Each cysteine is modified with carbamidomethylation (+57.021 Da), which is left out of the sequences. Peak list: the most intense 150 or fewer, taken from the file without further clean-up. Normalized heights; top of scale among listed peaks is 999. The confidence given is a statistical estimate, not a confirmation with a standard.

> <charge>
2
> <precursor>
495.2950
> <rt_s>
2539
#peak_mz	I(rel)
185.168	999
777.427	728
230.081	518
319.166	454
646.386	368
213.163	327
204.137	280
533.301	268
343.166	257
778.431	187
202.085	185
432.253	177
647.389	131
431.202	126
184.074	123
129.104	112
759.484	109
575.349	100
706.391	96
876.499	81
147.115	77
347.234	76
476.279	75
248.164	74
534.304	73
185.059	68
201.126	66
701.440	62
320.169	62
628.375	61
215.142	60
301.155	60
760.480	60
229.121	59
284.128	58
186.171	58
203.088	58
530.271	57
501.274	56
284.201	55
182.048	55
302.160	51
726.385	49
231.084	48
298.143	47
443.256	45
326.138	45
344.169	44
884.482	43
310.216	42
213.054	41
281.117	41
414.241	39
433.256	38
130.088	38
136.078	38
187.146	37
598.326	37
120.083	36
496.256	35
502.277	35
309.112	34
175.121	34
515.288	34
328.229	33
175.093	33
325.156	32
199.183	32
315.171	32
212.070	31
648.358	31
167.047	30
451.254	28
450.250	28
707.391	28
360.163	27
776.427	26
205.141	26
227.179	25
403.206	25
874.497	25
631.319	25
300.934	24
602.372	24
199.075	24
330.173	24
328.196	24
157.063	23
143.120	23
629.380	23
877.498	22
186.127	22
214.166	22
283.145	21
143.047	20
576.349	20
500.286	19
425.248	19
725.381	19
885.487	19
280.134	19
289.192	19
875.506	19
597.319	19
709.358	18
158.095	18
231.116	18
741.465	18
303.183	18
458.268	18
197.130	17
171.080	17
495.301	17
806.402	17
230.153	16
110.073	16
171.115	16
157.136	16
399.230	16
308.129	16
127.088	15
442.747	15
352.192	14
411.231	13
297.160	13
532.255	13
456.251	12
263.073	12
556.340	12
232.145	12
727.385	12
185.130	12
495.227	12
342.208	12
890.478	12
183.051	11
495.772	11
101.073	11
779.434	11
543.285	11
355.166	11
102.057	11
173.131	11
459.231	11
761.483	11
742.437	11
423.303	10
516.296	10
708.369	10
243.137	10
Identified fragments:
147.12: y1
248.16: y2
347.23: y3
476.28: y4
575.35: y5
706.39: y6
777.43: y7
876.50: y8
213.16: b2
284.20: b3
129.10: y1-H2O
130.09: y1-NH3
230.15: y2-H2O
458.27: y4-H2O
185.17: a2
302.16: internal VAM
330.17: internal EVT
360.16: internal MVE
431.20: internal AMVE
459.23: internal MVEV
102.06: Imm-E
186.17: a2+i
214.17: b2+i
576.35: y5+i
707.39: y6+i
778.43: y7+i
779.43: y7+2i
877.50: y8+i
Shortlist:
* LVAMVEVTK - near certain, 99%
Modifications: none
Elemental formula: C44H80N10O13S
Calculated mass: 988.5627 Da
Error: +12.9 ppm
Bond coverage: 8 of 8
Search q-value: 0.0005
Source protein: DNA topoisomerase 4 subunit A (parC, A0AAW8RC34)
Residues: 754-762
Protein's organism: Carnobacterium divergens
Observed mass: 988.575 Da
Probably mixed in: DM(+15.99)QFFGAR (2+), giving y1 175.12, b2 263.07, y3 303.18, y4 450.25, y5 597.32, y6 725.38

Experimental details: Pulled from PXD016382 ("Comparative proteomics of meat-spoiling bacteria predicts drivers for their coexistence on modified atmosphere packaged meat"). Sample conditions: material: bacterial cells; medium: meat simulation medium; time: exponential growth phase. Peptides were generated by digestion with trypsin. How were the spectra acquired? On Q Exactive HF-X, using HCD.